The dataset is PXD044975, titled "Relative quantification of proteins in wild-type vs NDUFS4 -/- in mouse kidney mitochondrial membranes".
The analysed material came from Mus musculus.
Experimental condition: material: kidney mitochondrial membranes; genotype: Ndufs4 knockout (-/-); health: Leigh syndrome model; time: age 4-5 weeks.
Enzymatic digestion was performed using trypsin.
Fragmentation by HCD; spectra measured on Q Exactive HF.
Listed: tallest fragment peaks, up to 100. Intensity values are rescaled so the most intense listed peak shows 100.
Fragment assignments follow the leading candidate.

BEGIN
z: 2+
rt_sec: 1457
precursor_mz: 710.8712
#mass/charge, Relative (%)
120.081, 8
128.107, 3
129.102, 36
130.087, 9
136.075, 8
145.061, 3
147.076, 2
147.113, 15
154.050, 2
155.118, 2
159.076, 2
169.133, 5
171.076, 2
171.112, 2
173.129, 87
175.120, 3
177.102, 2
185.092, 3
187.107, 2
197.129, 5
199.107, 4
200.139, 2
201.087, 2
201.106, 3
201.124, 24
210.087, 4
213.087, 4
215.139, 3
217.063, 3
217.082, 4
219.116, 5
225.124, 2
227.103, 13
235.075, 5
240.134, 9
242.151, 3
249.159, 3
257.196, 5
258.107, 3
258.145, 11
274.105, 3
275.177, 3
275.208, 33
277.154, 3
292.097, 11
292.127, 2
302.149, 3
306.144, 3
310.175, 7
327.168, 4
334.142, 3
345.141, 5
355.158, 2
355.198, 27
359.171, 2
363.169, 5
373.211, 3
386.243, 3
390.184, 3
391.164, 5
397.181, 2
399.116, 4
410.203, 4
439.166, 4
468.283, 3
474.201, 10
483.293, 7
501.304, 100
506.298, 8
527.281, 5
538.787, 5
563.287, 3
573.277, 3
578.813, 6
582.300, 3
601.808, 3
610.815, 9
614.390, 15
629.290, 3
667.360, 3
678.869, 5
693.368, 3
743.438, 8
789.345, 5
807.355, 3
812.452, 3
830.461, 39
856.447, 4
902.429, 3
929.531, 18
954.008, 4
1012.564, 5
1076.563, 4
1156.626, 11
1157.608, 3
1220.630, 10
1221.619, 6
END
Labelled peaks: 501.304 y4, 173.129 a2, 830.461 y7, 129.102 y1-H2O, 275.208 y2, 355.198 int PEK, 201.124 b2, 929.531 y8, 614.390 y5, 147.113 y1, 227.103 int PE, 292.097 int GSM(+15.99), 258.145 b3, 1156.626 y11-CH4SO, 1220.630 y11, 474.201 b5-H2O, 610.815 y11^2, 130.087 y1-NH3, 240.134 b3-H2O, 743.438 y6, 483.293 y4-H2O, 578.813 y11-CH4SO^2, 235.075 int SM(+15.99), 678.869 precursor-CH4SO^2, 527.281 b6-CH4SO, 1012.564 y9-CH4SO, 789.345 b8-H2O, 257.196 y2-H2O, 391.164 int GSM(+15.99)V, 538.787 y9^2, 1076.563 y9, 217.082 int SE, 856.447 b9-CH4SO, 199.107 int PE-CO, 327.168 b4-H2O, 582.300 y10^2, 334.142 int SM(+15.99)V, 468.283 int IPEK, 807.355 b8, 667.360 y12^2, 217.063 int SM(+15.99)-H2O, 812.452 y7-H2O, 902.429 b9-H2O, 601.808 y11-H2O^2, 386.243 y3-H2O, 573.277 b6-H2O, 145.061 int GS, 187.107 int VS, 171.112 int LG
Best hit: SLGSM(+15.99)VSEIPEKK, 99%
PTMs: oxidation on M5
Formula: C60H105N15O22S
Calculated mass: 1419.7279 Da
Mass error: -0.1 ppm
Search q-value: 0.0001
Neutral mass: 1419.728 Da
Termini: one end was not made by the enzyme
Stretches of unproven order: P10-E11